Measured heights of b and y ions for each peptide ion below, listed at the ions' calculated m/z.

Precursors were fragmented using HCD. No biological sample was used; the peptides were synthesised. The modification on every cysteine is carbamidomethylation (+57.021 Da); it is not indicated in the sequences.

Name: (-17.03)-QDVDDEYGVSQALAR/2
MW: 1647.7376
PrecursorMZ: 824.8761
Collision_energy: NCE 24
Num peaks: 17
175.119 12 y1
246.156 25 y2
326.135 8 b3
359.240 15 y3
430.277 11 y4
441.162 13 b4
556.189 38 b5
558.336 13 y5
645.368 100 y6
685.231 55 b6
801.458 93 y8
848.294 14 b7
905.316 18 b8
964.521 49 y9
1004.384 13 b9
1093.564 9 y10
1290.512 12 b12

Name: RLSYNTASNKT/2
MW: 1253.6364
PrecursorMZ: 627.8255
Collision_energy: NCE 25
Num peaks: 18
120.066 5 y1
248.160 25 y2
270.192 5 b2
357.224 5 b3
362.203 14 y3
403.711 7 b7²⁺
447.227 5 b8²⁺
449.235 14 y4
520.288 11 b4
568.296 32 b10²⁺
621.320 5 y6
634.331 18 b5
735.378 25 b6
806.416 91 b7
893.448 66 b8
1007.490 100 b9
1098.543 5 y10
1135.585 5 b10

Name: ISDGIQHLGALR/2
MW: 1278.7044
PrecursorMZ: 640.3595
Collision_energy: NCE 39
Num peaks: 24
175.119 48 y1
201.123 15 b2
288.203 9 y2
316.150 4 b3
333.706 18 y6²⁺
359.240 9 y3
373.172 28 b4
397.735 3 y7²⁺
416.262 83 y4
454.277 2 y8²⁺
482.788 11 y9²⁺
486.256 3 b5
529.346 80 y5
540.301 5 y10²⁺
583.817 12 y11²⁺
614.314 2 b6
666.405 100 y6
751.373 8 b7
794.463 77 y7
907.547 9 y8
964.569 27 y9
992.516 2 b10
1079.596 20 y10
1166.628 21 y11

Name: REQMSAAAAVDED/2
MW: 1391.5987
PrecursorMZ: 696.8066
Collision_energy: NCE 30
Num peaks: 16
134.045 4 y1
263.087 20 y2
378.114 32 y3
387.682 31 b7²⁺
423.200 61 b8²⁺
458.719 38 b9²⁺
477.183 11 y4
508.253 5 b10²⁺
619.257 6 y6
632.282 8 b5
703.319 11 b6
774.356 43 b7
845.393 58 b8
916.431 100 b9
1015.499 67 b10
1130.526 32 b11

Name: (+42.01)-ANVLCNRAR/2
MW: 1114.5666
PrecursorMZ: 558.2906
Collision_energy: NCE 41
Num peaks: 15
175.119 44 y1
228.098 100 b2
246.156 13 y2
258.654 2 y4²⁺
327.166 37 b3
338.669 4 y5²⁺
395.211 10 y6²⁺
402.257 3 y3
440.250 3 b4
444.745 10 y7²⁺
501.767 8 y8²⁺
516.300 3 y4
676.331 11 y5
789.415 8 y6
870.425 6 b7

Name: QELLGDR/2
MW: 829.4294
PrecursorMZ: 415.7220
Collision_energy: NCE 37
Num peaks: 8
175.119 100 y1
258.108 7 b2
290.146 6 y2
347.167 75 y3
371.193 3 b3
460.251 69 y4
573.336 55 y5
702.378 9 y6

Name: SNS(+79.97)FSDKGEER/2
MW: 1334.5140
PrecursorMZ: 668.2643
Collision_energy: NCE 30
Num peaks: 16
175.119 33 y1
202.082 28 b2
304.162 86 y2
369.081 14 b3
410.693 5 y7²⁺
433.204 6 y3
484.228 57 y8²⁺
490.226 61 y4
567.727 35 y9²⁺
618.321 79 y5
718.208 8 b6
733.348 41 y6
820.380 96 y7
967.448 100 y8
1032.367 15 b9
1134.446 10 y9

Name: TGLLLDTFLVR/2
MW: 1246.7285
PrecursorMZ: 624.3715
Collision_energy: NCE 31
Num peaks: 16
159.076 15 b2
175.119 10 y1
272.160 89 b3
274.187 5 y2
385.245 25 b4
387.271 5 y3
488.795 1 y8²⁺
498.329 6 b5
534.340 9 y4
613.356 1 b6
635.388 31 y5
750.414 86 y6
863.499 100 y7
976.583 50 y8
1089.667 3 y9
1146.688 2 y10

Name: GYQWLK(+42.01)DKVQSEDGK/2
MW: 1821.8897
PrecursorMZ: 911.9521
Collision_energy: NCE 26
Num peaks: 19
204.134 80 y2
221.092 14 b2
319.161 14 y3
349.151 50 b3
448.204 12 y4
535.236 65 y5
648.314 37 b5
737.880 68 y12²⁺
762.363 14 y7
801.910 70 y13²⁺
818.420 21 b6
890.458 42 y8
933.446 15 b7
1005.485 50 y9
1160.610 37 b9
1175.590 100 y10
1288.668 83 b10
1474.754 14 y12
1619.770 50 b13